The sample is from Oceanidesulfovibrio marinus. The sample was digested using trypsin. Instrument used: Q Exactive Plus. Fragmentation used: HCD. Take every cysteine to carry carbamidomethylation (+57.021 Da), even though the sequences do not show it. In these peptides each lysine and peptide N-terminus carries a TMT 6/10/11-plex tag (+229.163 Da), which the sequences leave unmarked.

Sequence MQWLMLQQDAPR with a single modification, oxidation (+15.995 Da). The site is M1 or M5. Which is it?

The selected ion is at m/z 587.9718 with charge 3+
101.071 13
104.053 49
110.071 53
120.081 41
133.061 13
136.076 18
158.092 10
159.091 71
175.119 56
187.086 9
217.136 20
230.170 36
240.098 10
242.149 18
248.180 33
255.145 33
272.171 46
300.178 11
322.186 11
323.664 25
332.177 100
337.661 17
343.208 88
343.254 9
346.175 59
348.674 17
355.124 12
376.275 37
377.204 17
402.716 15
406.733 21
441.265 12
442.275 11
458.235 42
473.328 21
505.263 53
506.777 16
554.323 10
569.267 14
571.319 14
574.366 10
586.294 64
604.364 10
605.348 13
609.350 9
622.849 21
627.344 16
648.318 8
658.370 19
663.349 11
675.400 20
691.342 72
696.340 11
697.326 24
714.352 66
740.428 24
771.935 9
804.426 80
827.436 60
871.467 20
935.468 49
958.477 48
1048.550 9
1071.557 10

Fits M1, not M5: b2 at 505.263, b3 at 691.342 and b4 at 804.426. Result: site M1, M[Oxidation]QWLMLQQDAPR.

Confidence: 0.99
Assignments: {"y1 +R": 175.119, "y2 +P": 272.171, "y3 +A": 343.208, "y4 +D": 458.235, "y5 +Q": 586.294, "y6 +Q": 714.352, "y7 +L": 827.436, "y8 +M": 958.477, "y9 +L": 1071.557, "b1 +M[Oxidation]": 377.204, "b2 +Q": 505.263, "b3 +W": 691.342, "b4 +L": 804.426, "b5 +M": 935.468, "b6 +L": 1048.550, "y1-NH3": 158.092, "y2-NH3": 255.145, "y5-NH3": 569.267, "y6-H2O": 696.340, "y6-NH3": 697.326, "y6-H2O(2+)": 348.674, "b2-CH4SO": 441.265, "b3-CH4SO": 627.344, "b4-CH4SO": 740.428, "b5-CH4SO": 871.467, "a3": 663.349, "LQ internal": 242.149, "Q immonium": 101.071, "M immonium": 104.053, "W immonium": 159.091, "cleaved tag": 230.170}